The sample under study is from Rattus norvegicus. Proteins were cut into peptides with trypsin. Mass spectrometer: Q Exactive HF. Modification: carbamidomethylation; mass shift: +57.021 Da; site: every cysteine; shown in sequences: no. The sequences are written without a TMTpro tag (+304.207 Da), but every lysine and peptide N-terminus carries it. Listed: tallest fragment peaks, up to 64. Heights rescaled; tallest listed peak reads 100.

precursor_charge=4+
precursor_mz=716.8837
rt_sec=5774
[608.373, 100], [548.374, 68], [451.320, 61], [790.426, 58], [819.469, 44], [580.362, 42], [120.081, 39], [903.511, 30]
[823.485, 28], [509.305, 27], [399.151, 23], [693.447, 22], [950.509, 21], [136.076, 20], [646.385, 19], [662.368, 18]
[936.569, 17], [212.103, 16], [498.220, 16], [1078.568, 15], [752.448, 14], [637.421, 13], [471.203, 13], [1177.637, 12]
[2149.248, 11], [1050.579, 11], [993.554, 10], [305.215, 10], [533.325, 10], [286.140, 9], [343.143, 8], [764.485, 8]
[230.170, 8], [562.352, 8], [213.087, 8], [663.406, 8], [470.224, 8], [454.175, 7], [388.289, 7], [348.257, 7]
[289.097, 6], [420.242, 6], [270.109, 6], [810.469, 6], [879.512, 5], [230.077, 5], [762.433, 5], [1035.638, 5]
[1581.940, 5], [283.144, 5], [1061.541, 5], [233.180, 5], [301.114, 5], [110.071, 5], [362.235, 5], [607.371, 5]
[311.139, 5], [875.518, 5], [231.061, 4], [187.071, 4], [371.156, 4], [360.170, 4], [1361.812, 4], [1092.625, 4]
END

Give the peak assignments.
608.373	b3
451.320	y1
819.469	b5
580.362	y2
120.081	imm F
509.305	b2
693.447	y3
950.509	b6
136.076	imm Y
212.103	int PN
1078.568	b7
471.203	int PNMQ
1177.637	b8
1050.579	a7
993.554	y6
305.215	cleaved tag
286.140	int VEG
343.143	int PNM
764.485	y4
562.352	y2-H2O
879.512	y5
230.077	int ND
283.144	int FY-CO
1061.541	b7-NH3
301.114	int NDA
362.235	b1
311.139	int FY
187.071	int EG
1092.625	y7

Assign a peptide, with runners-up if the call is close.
{"GFVPNMQVEGVFYVNDALEK": 0.99}

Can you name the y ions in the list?
y1, y2, y3, y4, y5, y6 and y7.

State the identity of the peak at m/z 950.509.
The ion at m/z 950.509 is b6, corresponding to the first 6 residues (GFVPNM), charge 1+.